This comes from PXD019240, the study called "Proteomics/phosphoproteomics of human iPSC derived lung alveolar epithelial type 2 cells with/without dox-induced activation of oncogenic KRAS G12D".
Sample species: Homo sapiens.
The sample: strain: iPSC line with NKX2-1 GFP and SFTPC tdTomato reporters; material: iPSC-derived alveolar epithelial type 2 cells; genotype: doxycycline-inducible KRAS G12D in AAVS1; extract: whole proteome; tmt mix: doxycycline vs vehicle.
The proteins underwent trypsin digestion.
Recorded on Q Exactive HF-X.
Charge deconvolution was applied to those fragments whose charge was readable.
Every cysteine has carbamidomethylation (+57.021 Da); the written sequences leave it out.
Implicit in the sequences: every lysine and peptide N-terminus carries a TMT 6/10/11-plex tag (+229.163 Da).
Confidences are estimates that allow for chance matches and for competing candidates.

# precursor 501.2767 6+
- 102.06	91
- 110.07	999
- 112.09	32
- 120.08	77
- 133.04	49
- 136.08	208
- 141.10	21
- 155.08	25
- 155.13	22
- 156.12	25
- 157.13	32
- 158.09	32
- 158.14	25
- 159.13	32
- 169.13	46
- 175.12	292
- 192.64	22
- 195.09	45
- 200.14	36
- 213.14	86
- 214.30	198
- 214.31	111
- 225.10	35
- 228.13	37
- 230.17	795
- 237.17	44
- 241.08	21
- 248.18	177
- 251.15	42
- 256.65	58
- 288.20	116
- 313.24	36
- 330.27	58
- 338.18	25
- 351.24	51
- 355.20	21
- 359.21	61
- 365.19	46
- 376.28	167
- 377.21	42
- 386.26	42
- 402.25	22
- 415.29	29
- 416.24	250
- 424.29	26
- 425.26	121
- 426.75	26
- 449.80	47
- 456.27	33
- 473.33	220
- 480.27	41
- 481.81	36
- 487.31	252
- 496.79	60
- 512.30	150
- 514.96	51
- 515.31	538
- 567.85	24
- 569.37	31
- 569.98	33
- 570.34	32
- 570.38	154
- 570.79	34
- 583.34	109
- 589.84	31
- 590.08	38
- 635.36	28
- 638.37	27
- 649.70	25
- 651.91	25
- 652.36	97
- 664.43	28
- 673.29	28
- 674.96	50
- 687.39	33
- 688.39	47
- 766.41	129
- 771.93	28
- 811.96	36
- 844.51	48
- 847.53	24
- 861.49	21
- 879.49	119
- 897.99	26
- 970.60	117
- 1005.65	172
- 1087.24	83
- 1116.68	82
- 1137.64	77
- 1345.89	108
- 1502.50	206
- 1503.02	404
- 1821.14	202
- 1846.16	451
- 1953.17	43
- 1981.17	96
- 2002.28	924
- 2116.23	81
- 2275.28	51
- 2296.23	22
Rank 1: EGVHGGLINKKCYEM[+15.9949]ASHLR
Certainty: 0.99
Runners-up: none
Monoisotopic mass: 3001.6199 Da | Precursor mass error: -1.1 ppm | Backbone bonds with an ion: 15 of 19 | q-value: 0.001 | Protein's organism: Homo sapiens | Neutral mass: 3001.617 Da | Residues whose order the peaks leave open: N9-K11, Y13-M15
Annotation: imm(H) 110.07, whole tag 230.17, b3 515.31, y1 175.12, a3 487.31, b2 416.24, imm(Y) 136.08, b11 1821.14, y4 512.30, b6 766.41, y3 425.26, b7 879.49, y2 288.20, y5 583.34, b4 652.36, b12 1981.17, imm(E) 102.06, y3^2 213.14, b1 359.21, b8^2 496.79, y4^2 256.65, imm(C(cam)) 133.04, int HGGL 365.19, a12 1953.17, int GGL 228.13, y1-17 158.09, imm(R-17) 112.09, int SHL 338.18, b7-18 861.49, b5^2 355.20